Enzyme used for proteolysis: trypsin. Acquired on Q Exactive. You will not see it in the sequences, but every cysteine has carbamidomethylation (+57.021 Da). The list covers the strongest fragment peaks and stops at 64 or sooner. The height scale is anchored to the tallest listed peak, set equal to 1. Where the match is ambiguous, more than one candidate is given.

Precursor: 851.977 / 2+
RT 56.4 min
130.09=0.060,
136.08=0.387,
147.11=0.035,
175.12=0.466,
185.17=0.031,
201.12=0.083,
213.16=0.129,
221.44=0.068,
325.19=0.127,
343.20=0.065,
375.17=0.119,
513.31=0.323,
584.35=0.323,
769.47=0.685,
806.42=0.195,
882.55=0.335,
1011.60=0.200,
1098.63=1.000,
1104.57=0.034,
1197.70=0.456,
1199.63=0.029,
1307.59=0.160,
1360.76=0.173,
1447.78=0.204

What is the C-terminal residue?
R, that is, arginine.

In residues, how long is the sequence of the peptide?
The peptide has 16 residues.

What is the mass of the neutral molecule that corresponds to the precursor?
From (m/z − 1.00728) × 2 we get 1701.939 Da.

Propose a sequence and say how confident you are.
AALSYVSEIGKAPLQR
Confidence: 99%

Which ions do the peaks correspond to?
136.08  imm. Y
175.12  y1
201.12  int(LS)
325.19  b4-H2O
343.20  b4
513.31  y4
584.35  y5
769.47  y7
882.55  y8
1011.60  y9
1098.63  y10
1197.70  y11
1360.76  y12
1447.78  y13

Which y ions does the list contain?
y1, y4, y5, y7, y8, y9, y10, y11, y12 and y13.

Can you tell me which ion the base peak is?
The ion at m/z 1098.63 is y10, corresponding to the last 10 residues (SEIGKAPLQR), charge 1+.

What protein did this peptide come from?
BPI fold-containing family B member 2 (BPIFB2, Q8N4F0), residues 32 to 47.

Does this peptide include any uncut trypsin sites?
Missed after K11; count 1.